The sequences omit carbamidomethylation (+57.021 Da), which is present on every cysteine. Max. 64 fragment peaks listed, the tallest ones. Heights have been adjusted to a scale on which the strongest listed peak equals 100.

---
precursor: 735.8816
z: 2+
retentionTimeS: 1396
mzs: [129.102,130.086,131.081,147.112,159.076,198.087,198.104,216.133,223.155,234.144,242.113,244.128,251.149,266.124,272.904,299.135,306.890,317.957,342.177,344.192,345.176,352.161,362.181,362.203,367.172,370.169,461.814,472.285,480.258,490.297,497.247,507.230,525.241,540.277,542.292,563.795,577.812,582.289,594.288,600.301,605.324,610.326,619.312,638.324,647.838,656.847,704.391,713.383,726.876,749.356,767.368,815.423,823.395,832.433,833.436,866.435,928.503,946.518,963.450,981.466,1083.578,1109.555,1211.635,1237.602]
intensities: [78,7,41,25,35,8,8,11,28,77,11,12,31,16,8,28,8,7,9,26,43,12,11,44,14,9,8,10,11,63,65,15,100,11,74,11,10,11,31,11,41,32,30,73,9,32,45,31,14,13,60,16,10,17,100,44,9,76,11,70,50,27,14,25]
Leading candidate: SATGAHIEVDKQSK, probability 0.99
Modifications: none
Formula: C61H103N19O23
Residues whose order the peaks leave open: S1-A2
Peak identities: 147.112: y1 +K | 234.144: y2 +S | 362.203: y3 +Q | 490.297: y4 +K | 605.324: y5 +D | 704.391: y6 +V | 833.436: y7 +E | 946.518: y8 +I | 1083.578: y9 +H | 542.292: y9^2 | 577.812: y10^2 +A | 1211.635: y11 +G | 656.847: y12^2 +T | 159.076: b2 +SA | 525.241: b6 | 638.324: b7 +I | 767.368: b8 +E | 866.435: b9 +V | 981.466: b10 +D | 1109.555: b11 +K | 619.312: b12^2 +Q | 129.102: y1-H2O | 130.086: y1-NH3 | 216.133: y2-H2O | 344.192: y3-H2O | 345.176: y3-NH3 | 472.285: y4-H2O | 815.423: y7-H2O | 928.503: y8-H2O | 647.838: y12-H2O^2 | 242.113: b3-H2O | 299.135: b4-H2O | 370.169: b5-H2O | 507.230: b6-H2O | 749.356: b8-H2O | 963.450: b10-H2O | 131.081: a2 | 497.247: a6 | 610.326: a7 | 726.876: precursor-H2O^2 | 223.155: int HI-CO | 244.128: int DK | 251.149: int HI | 266.124: int GAH | 367.172: int TGAH

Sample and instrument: Digestion enzyme: trypsin. The instrument in this experiment was Orbitrap Fusion.